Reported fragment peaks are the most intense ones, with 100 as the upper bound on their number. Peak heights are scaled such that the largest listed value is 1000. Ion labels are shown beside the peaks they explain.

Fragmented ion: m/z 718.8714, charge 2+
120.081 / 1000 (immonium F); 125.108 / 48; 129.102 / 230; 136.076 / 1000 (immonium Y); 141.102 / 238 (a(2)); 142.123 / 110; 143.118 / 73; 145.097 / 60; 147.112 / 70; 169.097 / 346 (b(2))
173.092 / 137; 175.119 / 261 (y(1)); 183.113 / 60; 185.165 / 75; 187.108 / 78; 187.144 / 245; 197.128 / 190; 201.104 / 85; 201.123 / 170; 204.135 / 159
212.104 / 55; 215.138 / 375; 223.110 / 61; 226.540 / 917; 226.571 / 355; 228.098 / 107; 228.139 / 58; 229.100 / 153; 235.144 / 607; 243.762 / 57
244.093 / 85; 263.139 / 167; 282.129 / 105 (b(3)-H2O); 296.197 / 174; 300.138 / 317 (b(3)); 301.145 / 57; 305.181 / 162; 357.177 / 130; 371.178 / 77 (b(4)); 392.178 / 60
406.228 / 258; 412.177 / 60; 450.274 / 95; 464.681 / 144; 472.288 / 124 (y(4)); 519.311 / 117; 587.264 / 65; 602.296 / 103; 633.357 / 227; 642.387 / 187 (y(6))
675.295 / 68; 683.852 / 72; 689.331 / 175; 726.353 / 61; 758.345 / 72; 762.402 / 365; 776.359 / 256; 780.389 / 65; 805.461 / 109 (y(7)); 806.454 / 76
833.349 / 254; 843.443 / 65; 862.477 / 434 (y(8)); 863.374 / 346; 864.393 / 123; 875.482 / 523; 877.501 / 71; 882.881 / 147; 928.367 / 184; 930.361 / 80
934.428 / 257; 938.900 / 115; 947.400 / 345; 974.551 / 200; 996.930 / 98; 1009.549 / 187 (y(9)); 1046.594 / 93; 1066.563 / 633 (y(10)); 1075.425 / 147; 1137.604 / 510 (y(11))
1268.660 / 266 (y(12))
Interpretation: APMAGFGYGLPLSR (confidence 99%)
Modifications: none | Molecular formula: C66H101N17O17S | Mass error: +0.0 ppm | Intensity explained: 35% | Cleavages seen: 9 of 13 | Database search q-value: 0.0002 | Measured neutral mass: 1435.728 Da | Order not fixed by the main ion series: A1-P2, G9-L10, P11-S13

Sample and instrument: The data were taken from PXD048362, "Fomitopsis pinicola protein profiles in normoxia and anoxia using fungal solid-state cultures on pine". Origin (species): Fomitopsis pinicola. Digestion was done with trypsin. The instrument was Orbitrap Exploris 480.